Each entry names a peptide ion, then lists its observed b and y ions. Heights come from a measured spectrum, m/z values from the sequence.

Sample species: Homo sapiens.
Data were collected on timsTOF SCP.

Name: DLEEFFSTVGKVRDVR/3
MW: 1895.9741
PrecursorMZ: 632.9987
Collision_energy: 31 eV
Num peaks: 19
229.118 20 b2
274.187 57 y2
358.161 72 b3
389.214 15 y3
415.254 11 y7(2+)
487.203 25 b4
515.312 17 y9(2+)
558.828 54 y10(2+)
632.362 100 y11(2+)
634.272 16 b5
644.384 11 y5
676.840 18 b12(2+)
705.896 48 y12(2+)
770.418 71 y13(2+)
781.340 11 b6
812.404 18 b14(2+)
829.500 12 y7
834.939 32 y14(2+)
891.481 11 y15(2+)

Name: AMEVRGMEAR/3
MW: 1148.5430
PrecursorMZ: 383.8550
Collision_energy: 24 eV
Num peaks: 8
246.156 42 y2
360.185 64 y6(2+)
375.199 38 y3
409.719 33 y7(2+)
474.240 99 y8(2+)
539.760 100 y9(2+)
563.261 38 y5
775.359 49 b7

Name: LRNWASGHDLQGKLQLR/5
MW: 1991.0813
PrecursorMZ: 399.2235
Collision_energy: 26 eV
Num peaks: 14
208.634 10 y3(2+)
270.192 71 b2
288.203 86 y2
329.224 69 y5(2+)
384.235 50 b3
416.262 100 y3
529.346 59 y4
535.819 45 y9(2+)
570.315 82 b4
632.860 95 y11(2+)
714.462 23 y6
842.521 69 y7
955.605 23 y8
1070.632 19 y9

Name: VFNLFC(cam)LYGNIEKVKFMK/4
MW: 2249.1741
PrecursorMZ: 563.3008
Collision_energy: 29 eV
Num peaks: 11
247.144 49 b2
278.153 100 y2
361.187 49 b3
425.222 31 y3
455.265 51 y7(2+)
474.271 50 b4
553.317 79 y4
597.339 76 y10(2+)
621.340 49 b5
735.413 51 y12(2+)
781.370 54 b6

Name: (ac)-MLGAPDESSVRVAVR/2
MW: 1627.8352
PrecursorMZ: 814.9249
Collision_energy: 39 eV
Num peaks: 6
287.142 41 b2
344.164 20 b3
345.224 100 y3
415.201 51 b4
444.293 61 y4
873.526 21 y8

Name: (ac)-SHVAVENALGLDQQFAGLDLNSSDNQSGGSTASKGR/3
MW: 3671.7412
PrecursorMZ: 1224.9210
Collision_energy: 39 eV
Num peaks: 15
267.109 71 b2
366.177 45 b3
425.706 22 b8(2+)
437.214 53 b4
447.267 41 y4
536.283 53 b5
575.284 87 y12(2+)
665.325 52 b6
676.313 92 y14(2+)
776.851 100 y16(2+)
850.405 47 b8
907.459 49 y10
963.489 44 b9
975.959 96 y20(2+)
1149.561 48 y12